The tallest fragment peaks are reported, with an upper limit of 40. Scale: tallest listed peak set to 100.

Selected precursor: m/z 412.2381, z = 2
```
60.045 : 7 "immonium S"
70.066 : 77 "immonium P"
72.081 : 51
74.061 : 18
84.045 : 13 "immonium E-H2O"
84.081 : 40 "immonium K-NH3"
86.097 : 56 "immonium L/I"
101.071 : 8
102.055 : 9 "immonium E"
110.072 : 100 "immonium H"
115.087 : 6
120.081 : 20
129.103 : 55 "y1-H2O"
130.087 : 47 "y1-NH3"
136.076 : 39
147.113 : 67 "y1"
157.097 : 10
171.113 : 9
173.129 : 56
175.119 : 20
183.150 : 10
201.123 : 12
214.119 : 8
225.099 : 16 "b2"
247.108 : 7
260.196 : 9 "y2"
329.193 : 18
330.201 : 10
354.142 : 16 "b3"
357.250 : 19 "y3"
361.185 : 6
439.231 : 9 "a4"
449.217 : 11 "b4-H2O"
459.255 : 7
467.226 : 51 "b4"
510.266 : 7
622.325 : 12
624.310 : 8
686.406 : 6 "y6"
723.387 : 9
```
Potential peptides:
1. HSELPLK	firm
Molecular formula: C37H62N10O11; Intensity explained: 63%; Cleavages seen: 6 of 6; Protein match: UDP-Glucose Glycoprotein glucosylTransferase (uggt-1, Q9GPA0); Protein's organism: Caenorhabditis elegans; Measured neutral mass: 822.462 Da; Residues whose order the peaks leave open: none

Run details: Species in the dataset: Caenorhabditis elegans and Homo sapiens. Digestion was done with trypsin. Instrument and fragmentation method: Q Exactive HF, HCD.